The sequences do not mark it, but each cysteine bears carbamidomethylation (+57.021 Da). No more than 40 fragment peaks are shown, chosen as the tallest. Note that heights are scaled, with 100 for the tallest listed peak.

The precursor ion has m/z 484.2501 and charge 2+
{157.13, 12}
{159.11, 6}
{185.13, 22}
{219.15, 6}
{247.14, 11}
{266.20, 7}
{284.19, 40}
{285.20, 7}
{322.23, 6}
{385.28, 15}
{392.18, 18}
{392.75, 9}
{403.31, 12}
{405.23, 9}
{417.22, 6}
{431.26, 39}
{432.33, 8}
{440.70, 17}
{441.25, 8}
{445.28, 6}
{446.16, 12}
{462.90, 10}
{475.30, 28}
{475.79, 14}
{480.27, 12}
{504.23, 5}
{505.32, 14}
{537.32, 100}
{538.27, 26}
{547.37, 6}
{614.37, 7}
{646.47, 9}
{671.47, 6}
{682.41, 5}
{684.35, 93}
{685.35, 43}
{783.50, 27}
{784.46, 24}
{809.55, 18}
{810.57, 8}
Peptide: SPVFGSFAR, 99%
Calculated mass: 966.4923 Da
Mass error: -6.9 ppm
Share of listed intensity explained: 70%
Bond coverage: 5 of 8
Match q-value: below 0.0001
Species: Prymnesium parvum
Neutral mass: 966.486 Da
Order taken from the database: S6-R9
Explained peaks: 157.13 is a2+ or y1-H2O+, 185.13 is b2+, 266.20 is b3-H2O+, 284.19 is b3+, 392.18 is y7++, 403.31 is a4+, 431.26 is b4+, 432.33 is b4+ 13C, 440.70 is y8++, 475.30 is precursor-H2O++, 480.27 is y4+, 537.32 is y5+, 538.27 is y5+ 13C, 547.37 is a6+, 684.35 is y6+, 685.35 is y6+ 13C, 783.50 is y7+

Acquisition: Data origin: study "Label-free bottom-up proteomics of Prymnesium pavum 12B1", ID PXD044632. Sample species: Prymnesium parvum. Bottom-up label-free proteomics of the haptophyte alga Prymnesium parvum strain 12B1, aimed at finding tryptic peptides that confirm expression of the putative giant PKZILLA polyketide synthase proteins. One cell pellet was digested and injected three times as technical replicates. The sample: strain: 12B1; material: lyophilized cell pellet; extract: tryptic peptides (urea/SDS lysate). Digestion protease: trypsin. Tandem mass spectra were obtained on Orbitrap Fusion by means of CID fragmentation. MS2 resolution: low (0.5 m/z tolerance).